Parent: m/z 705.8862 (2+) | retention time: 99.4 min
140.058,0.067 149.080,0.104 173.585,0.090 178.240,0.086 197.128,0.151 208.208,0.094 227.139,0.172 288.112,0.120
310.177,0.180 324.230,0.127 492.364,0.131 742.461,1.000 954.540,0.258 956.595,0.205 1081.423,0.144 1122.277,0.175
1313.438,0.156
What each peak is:
  742.461 y6
  954.540 y8 +PD
  227.139 b2 +(ac)-AL
  310.177 b3-H2O
  324.230 internal PLL
First choice: (ac)-ALTEPDPLLMLR [0.90]
PTMs: acetylation on the N-terminus
Molecular formula: C63H107N15O19S
Intensity explained: 53%
Bonds covered: 3 of 11
Protein match: Cell division control protein 73 (MMYC01_208964, A0A175VSC3)
Neutral mass: 1409.758 Da
Stretches of unproven order: A1-L2, T3-E4, P5-D6, P7-R12

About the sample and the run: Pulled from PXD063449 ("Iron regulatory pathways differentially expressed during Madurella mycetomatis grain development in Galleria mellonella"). Origin (species): Madurella mycetomatis. The sample: strain: MM55; material: mycelia; treatment: iron limitation; time: 7 days; medium: iron-deplete yeast nitrogen base with glucose and glutamine, pH 6.5; extract: SDS lysate, FASP tryptic digest. The digesting enzyme was trypsin. The instrument in this experiment was Q Exactive; ions were fragmented by HCD.